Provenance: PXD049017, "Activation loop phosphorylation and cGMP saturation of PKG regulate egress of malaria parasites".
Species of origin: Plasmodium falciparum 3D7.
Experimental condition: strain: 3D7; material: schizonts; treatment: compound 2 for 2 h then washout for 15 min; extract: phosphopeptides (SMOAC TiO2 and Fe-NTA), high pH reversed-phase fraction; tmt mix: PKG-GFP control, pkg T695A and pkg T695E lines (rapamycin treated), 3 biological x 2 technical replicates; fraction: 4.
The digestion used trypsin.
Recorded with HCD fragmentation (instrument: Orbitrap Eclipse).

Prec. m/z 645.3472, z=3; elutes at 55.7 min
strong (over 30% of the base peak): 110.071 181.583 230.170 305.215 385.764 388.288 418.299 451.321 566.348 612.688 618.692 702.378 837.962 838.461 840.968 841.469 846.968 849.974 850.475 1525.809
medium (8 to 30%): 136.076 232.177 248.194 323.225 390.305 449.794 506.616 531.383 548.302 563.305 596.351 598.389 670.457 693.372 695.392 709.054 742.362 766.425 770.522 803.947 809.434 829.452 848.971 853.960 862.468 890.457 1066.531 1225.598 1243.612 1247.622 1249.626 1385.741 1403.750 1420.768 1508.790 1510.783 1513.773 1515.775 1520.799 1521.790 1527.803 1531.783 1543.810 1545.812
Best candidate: [+304.2071]-ILRT[+79.9663]QENEDK[+304.2071]
Probability correct: 0.99
PTMs: a TMTpro tag on the N-terminus, phosphorylation on T4 and a TMTpro tag on K10
Elemental formula: C67[13C]14H139N18[15N]4O29P
Monoisotopic mass: 1933.0167 Da
Precursor error: +1.6 ppm
Cleavages seen: 7 of 9
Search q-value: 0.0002
Measured neutral mass: 1933.020 Da
Fragment assignments: 451.32 y1 | 566.35 y2 | 695.39 y3 | 809.43 y4 | 1066.53 y6 | 418.30 b1 | 531.38 b2 | 563.31 b6++ | 742.36 b9++ | 670.46 b3-NH3 | 770.52 b4-H3PO4 | 385.76 b4-H3PO4++ | 449.79 b5-H3PO4++ | 1385.74 b9-H3PO4 | 693.37 b9-H3PO4++ | 390.31 a1 | 612.69 prec-H3PO4+++ | 305.22 whole tag